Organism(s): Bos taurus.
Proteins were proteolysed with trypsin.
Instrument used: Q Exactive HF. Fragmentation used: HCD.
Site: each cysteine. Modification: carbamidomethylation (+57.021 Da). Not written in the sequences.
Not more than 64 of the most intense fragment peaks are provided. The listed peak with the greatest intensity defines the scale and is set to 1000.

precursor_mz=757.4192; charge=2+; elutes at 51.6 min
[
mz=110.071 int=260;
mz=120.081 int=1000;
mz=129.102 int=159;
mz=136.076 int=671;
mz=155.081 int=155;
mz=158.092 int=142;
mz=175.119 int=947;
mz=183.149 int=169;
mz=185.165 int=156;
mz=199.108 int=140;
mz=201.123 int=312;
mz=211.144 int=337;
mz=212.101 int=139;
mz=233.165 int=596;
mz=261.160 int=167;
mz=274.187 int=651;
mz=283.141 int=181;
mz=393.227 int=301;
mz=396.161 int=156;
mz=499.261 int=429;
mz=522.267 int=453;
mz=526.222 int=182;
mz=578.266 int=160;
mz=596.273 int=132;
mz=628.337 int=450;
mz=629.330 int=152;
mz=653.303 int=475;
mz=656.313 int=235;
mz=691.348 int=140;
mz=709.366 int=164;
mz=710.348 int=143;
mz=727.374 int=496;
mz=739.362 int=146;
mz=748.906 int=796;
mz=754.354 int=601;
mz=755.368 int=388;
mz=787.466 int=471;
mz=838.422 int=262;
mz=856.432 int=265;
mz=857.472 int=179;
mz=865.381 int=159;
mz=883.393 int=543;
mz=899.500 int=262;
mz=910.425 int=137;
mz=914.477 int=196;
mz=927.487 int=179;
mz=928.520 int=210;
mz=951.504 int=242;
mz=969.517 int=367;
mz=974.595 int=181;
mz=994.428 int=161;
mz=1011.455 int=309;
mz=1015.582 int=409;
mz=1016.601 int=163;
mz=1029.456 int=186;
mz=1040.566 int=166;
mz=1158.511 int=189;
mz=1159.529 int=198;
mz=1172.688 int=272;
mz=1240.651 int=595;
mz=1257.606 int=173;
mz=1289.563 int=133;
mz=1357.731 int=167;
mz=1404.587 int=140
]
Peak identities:
| m/z | ion |
|---|---|
| 158.092 | y1-NH3 |
| 175.119 | y1 |
| 274.187 | y2 |
| 499.261 | b4 |
| 709.366 | b6-H2O |
| 710.348 | b6-NH3 |
| 727.374 | b6 |
| 748.906 | p-NH3^2 |
| 787.466 | y7 |
| 927.487 | b8 |
| 1015.582 | y9 |
| 1040.566 | b9 |
| 1240.651 | b11 |
| 1357.731 | y12 |
Match: RNLDLDSIIAEVR, very high, 99%
Modified residues: none
Chemical formula: C64H112N20O22
Calculated monoisotopic mass: 1512.8260 Da
Mass error: -1.4 ppm
Matched intensity: 30%
Backbone bonds with an ion: 7 of 12
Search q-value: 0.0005
Protein match: KRT4 protein (KRT4, A4IFP2)
Species: Bos taurus
Measured neutral mass: 1512.824 Da
Specificity: one end was not made by the enzyme
Order taken from the database: N2-D4, L5-D6, S7-I8, A10-E11